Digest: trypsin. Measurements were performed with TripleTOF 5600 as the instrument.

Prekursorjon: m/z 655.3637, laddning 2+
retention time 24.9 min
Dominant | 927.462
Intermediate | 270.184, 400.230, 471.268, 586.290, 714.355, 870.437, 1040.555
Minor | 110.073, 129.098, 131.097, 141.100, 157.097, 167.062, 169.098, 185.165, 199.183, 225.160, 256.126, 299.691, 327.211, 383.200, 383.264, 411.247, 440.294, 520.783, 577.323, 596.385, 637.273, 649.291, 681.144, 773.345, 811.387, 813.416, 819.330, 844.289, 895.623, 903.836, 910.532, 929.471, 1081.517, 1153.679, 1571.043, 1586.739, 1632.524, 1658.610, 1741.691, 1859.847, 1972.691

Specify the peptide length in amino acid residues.
14 residues long.

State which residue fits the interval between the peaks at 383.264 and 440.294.
A gap of 57.030 fits glycine (G), residue mass 57.021.

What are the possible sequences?
GVLLGGVQDAPAGR, 0.99

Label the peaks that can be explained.
y10+ (927.462), y5+ (471.268), b3+ (270.184), y7+ (714.355), y9+ (870.437), y4+ (400.230), y11+ (1040.555), y6+ (586.290), b4+ (383.264), b5+ (440.294), b2+ (157.097), y12++ (577.323), y4-NH3+ (383.200), y8+ (813.416), b7+ (596.385), internal-AP (169.098), y11++ (520.783)

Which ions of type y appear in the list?
y4, y5, y6, y7, y8, y9, y10, y11 and y12.

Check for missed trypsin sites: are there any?
None present.